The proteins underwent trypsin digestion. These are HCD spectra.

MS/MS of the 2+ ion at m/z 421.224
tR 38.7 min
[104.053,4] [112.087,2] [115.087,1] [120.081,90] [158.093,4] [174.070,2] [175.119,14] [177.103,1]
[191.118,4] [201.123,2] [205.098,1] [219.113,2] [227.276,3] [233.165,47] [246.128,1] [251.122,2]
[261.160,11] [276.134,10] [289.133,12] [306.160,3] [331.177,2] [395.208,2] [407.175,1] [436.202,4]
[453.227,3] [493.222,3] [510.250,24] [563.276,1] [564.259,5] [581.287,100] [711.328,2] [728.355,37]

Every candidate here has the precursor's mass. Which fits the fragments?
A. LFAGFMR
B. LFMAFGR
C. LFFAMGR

Option A. Count of matched b and y ions: 7 for A, 4 for B and 4 for C.

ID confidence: very high, 99%
Fragment annotation: y1 +R 175.119, y2 +M 306.160, y3 +F 453.227, y4 +G 510.250, y5 +A 581.287, y6 +F 728.355, b2 +LF 261.160, y1-NH3 158.093, y2-NH3 289.133, y3-NH3 436.202, y4-NH3 493.222, y5-NH3 564.259, y6-NH3 711.328, a2 233.165, internal GF-CO 177.103, internal FA-CO 191.118, internal GF 205.098, internal FA 219.113, internal FAG 276.134, internal AGFM 407.175, imm(M) 104.053, imm(R-NH3) 112.087, imm(F) 120.081